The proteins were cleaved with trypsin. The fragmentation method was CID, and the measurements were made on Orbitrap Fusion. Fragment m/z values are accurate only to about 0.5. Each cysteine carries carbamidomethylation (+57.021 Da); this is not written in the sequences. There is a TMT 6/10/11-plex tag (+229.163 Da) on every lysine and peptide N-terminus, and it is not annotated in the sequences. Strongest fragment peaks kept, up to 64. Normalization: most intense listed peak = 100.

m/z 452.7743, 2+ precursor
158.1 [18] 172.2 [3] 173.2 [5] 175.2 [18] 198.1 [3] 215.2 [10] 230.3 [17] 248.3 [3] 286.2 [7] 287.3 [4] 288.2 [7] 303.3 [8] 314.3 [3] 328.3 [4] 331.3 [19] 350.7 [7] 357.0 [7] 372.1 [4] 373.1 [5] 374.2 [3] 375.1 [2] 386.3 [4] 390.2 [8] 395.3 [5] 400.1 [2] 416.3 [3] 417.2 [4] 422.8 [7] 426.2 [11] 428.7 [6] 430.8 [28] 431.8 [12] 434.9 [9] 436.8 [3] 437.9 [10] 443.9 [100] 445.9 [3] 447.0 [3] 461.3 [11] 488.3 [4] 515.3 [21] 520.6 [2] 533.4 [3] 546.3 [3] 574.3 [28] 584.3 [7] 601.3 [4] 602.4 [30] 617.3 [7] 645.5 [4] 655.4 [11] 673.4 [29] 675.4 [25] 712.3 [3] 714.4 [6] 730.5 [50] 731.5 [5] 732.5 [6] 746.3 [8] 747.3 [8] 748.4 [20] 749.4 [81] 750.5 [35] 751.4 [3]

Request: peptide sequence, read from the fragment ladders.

Taking the precursor at m/z 452.7743 with its charge of 2+, we get a neutral mass of 903.534 Da.

y series | from C-terminus | start H2O + H+ (19.018):
y1 175.2: +156.2 = R
y 390.2: +215.0 = a gap that could be N + T, or Q + S
y 461.3: +71.1 = A
y 574.3: +113.0 = L/I
From the last y ion to the intact peptide (MH+): 330.2 = T with the terminal +229.16

With a proton (1.007) as the starting point, the b ladder from the N-terminus reads:
b1 331.3: +330.3 = T with the terminal +229.16
b3 515.3: +184.0 = a gap that could be A + L/I, or P + S
b4 602.4: +87.1 = S
b5 673.4: +71.0 = A
b6 730.5: +57.1 = G
From the final b ion to the whole peptide (MH+ minus water): 156.0 = R

The peptide matched here is TLASAGR; its mass is calculated as 903.534 Da. The mass differences alone cannot distinguish L from I.

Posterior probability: 99%
Interpreted peaks: y1-NH3+ (158.1) | y1+ (175.2) | y2-NH3+ (215.2) | y3-NH3+ (286.2) | b1+ (331.3) | y4+ (390.2) | a2+ (416.3) | precursor-H2O++ (443.9) | y5+ (461.3) | b3+ (515.3) | y6+ (574.3) | b4-H2O+ (584.3) | b4+ (602.4) | a5+ (645.5) | b5-H2O+ (655.4) | b5+ (673.4) | b6+ (730.5) | b6+ M+1 (731.5)